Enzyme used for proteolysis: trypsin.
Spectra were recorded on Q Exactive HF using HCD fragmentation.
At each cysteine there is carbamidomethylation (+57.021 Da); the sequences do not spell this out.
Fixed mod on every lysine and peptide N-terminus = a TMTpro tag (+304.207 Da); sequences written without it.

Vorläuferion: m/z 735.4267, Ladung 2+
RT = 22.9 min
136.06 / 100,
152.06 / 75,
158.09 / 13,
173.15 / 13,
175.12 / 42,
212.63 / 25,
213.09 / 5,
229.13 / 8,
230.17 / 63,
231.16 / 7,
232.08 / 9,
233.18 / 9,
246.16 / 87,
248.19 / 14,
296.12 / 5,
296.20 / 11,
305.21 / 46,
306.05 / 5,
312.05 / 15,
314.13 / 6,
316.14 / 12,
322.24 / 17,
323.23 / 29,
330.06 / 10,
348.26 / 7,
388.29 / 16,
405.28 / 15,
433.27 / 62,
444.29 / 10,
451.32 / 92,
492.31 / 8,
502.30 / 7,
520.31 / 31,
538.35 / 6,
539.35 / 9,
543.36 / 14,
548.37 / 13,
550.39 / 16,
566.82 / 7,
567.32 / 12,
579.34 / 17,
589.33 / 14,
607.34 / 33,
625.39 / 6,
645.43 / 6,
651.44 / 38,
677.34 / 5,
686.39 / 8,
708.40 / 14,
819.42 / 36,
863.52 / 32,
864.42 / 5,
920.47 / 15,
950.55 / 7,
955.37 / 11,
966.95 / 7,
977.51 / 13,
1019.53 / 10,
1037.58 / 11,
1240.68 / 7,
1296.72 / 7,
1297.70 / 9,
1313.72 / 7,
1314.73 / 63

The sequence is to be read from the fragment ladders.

The precursor sits at m/z 735.4267 with charge 2+, so the neutral mass is 1468.839 Da.

Stepping through the y ions from the C-terminus, beginning from water plus a proton (19.018):
y1 451.32: +432.30 = K(+304.21)
y2 550.39: +99.07 = V
y3 651.44: +101.05 = T
y5 863.52: +212.08 = possibly D + P (order not shown)
y6 950.55: +87.03 = S
y7 1037.58: +87.03 = S
The gap from the last y ion to the whole peptide (MH+) is 432.27, which corresponds to Q with the terminal +304.21

Reading the b ions from the N-terminus, with a proton (1.007) as the start:
b1 433.27: +432.26 = Q with the terminal +304.21
b2 520.31: +87.04 = S
b3 607.34: +87.03 = S
b5 819.42: +212.08 = possibly D + P (order not shown)
b6 920.47: +101.05 = T
b7 1019.53: +99.06 = V
Gap from the last b ion to MH+ - H2O: 432.31 = K(+304.21)

Partial sequence: QSS<gap 212.08>TVK.

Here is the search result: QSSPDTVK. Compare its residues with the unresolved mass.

- PD: calculated 212.080, observed 212.08
Total: 1468.838 Da calculated, 1468.839 Da from the precursor.

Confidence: almost certain, 99%
Assignments:
451.32: y(1)+
550.39: y(2)+
651.44: y(3)+
863.52: y(5)+
950.55: y(6)+
1037.58: y(7)+
433.27: b(1)+
520.31: b(2)+
607.34: b(3)+
819.42: b(5)+
920.47: b(6)+
1019.53: b(7)+
502.30: b(2)-H2O+
589.33: b(3)-H2O+
405.28: a(1)+
492.31: a(2)+
579.34: a(3)+
296.12: int. PDT-H2O
314.13: int. PDT
305.21: intact tag